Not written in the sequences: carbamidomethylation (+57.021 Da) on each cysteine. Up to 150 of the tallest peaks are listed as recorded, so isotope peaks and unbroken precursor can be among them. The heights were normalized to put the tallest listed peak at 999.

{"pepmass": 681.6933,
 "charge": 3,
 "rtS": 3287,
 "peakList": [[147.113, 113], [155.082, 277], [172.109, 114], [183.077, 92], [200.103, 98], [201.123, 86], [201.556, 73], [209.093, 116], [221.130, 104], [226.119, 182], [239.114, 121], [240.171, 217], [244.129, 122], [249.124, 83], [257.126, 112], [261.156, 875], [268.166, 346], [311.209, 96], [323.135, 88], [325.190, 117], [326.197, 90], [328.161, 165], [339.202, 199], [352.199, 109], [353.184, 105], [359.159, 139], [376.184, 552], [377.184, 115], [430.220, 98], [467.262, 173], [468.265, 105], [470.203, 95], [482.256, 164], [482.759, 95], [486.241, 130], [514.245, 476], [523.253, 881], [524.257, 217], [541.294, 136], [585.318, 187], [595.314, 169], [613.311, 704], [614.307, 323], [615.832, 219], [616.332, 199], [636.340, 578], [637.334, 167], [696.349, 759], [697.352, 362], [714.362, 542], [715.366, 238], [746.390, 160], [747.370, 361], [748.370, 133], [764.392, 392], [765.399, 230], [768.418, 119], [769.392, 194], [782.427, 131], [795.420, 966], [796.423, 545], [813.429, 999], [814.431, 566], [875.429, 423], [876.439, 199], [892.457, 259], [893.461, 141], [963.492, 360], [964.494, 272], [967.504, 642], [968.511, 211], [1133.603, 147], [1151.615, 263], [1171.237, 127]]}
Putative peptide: TFQHVTVPGLAQQIFDNK, probability 0.99
Chemical formula: C93H143N25O27; Precursor mass error: -0.2 ppm; Share of listed intensity explained: 84%; Cleavages seen: 15 of 17; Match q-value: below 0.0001; Precursor neutral mass: 2042.058 Da; Order taken from the database: T1-F2, Q3-H4
Assignments: 147.113 -> y1+, 261.156 -> y2+, 376.184 -> y3+, 523.253 -> y4+, 636.340 -> y5+, 764.392 -> y6+, 892.457 -> y7+, 963.492 -> y8+, 482.256 -> y8++, 1133.603 -> y10+, 615.832 -> y11++, 249.124 -> b2+, 514.245 -> b4+, 613.311 -> b5+, 714.362 -> b6+, 813.429 -> b7+, 967.504 -> b9+, 1151.615 -> b11+, 244.129 -> y2-NH3+, 359.159 -> y3-NH3+, 746.390 -> y6-H2O+, 747.370 -> y6-NH3+, 875.429 -> y7-NH3+, 696.349 -> b6-H2O+, 795.420 -> b7-H2O+, 221.130 -> a2+, 585.318 -> a5+, 155.082 -> internal PG, 172.109 -> internal AQ-CO, 200.103 -> internal AQ, 201.123 -> internal VT, 257.126 -> internal QQ, 268.166 -> internal PGL, 328.161 -> internal AQQ, 339.202 -> internal PGLA, 467.262 -> internal PGLAQ, 377.184 -> y3+ 13C, 468.265 -> internal PGLAQ 13C, 482.759 -> y8++ 13C, 524.257 -> y4+ 13C, 616.332 -> y11++ 13C, 697.352 -> b6-H2O+ 13C, 715.366 -> b6+ 13C, 748.370 -> y6-NH3+ 13C, 765.399 -> y6+ 13C, 796.423 -> b7-H2O+ 13C, 814.431 -> b7+ 13C, 876.439 -> y7-NH3+ 13C, 893.461 -> y7+ 13C, 964.494 -> y8+ 13C, 968.511 -> b9+ 13C

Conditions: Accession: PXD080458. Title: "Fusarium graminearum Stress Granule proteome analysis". This sample is of Fusarium graminearum origin. The peptides result from digestion with trypsin. MS/MS acquired on Q Exactive.